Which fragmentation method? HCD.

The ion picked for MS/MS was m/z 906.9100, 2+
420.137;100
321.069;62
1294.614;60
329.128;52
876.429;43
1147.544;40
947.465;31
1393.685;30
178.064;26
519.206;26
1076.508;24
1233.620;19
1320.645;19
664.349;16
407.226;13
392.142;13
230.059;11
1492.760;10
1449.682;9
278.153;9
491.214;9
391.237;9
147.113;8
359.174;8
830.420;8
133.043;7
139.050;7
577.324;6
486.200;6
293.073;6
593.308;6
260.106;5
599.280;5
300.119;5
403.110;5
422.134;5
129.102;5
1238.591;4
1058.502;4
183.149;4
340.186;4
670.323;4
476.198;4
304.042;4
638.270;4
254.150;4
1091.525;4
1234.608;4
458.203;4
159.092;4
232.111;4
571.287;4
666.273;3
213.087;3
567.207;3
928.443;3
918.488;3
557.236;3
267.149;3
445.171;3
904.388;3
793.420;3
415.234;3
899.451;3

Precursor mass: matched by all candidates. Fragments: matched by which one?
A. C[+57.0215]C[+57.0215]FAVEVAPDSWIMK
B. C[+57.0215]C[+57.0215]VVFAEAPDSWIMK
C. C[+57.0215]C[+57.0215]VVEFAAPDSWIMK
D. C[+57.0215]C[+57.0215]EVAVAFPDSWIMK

Which one? B, C[+57.0215]C[+57.0215]VVFAEAPDSWIMK. Matched ions (b and y): 9 for A, 15 for B, 13 for C and 8 for D.

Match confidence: 0.99
Peak identities: y1-H2O (129.10) | a1 (133.04) | y1 (147.11) | immonium W (159.09) | internal-PD (213.09) | internal-C[+57.0215]V-CO (232.11) | internal-C[+57.0215]V (260.11) | y2 (278.15) | a2 (293.07) | internal-PDS (300.12) | b2 (321.07) | internal-C[+57.0215]VV (359.17) | y3 (391.24) | a3 (392.14) | b3 (420.14) | internal-PDSW (486.20) | a4 (491.21) | b4 (519.21) | internal-PDSWI (599.28) | y5 (664.35) | b5 (666.27) | y7 (876.43) | y8 (947.47) | y9-H2O (1058.50) | y9 (1076.51) | y10 (1147.54) | y11 (1294.61) | y12 (1393.69) | y13 (1492.76)